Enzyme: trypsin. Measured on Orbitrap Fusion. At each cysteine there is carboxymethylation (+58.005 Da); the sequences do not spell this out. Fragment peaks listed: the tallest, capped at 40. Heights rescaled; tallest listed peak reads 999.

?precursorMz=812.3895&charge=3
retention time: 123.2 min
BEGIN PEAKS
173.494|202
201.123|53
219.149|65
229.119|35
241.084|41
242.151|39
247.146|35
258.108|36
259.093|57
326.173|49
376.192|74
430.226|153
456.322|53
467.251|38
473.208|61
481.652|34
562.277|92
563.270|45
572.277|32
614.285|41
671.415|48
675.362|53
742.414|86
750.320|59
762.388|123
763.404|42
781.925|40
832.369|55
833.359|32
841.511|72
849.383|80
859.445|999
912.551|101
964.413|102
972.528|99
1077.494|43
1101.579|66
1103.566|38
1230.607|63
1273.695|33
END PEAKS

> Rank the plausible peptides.
VFEEMNVDLQEELPSLWNSR
How sure: secure
Competing matches: nothing close

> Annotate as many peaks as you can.
- int SL, 201.123
- a2, 219.149
- int DL, 229.119
- int EE-H2O, 241.084
- int LQ, 242.151
- b2, 247.146
- int QE, 258.108
- int EE, 259.093
- b3, 376.192
- y7++, 430.226
- y4, 562.277
- y5, 675.362
- b6, 750.320
- y6, 762.388
- b7-NH3, 832.369
- b7, 849.383
- y7, 859.445
- b8, 964.413
- y8, 972.528
- b9, 1077.494
- y9, 1101.579
- y10, 1230.607

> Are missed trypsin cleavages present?
It has none.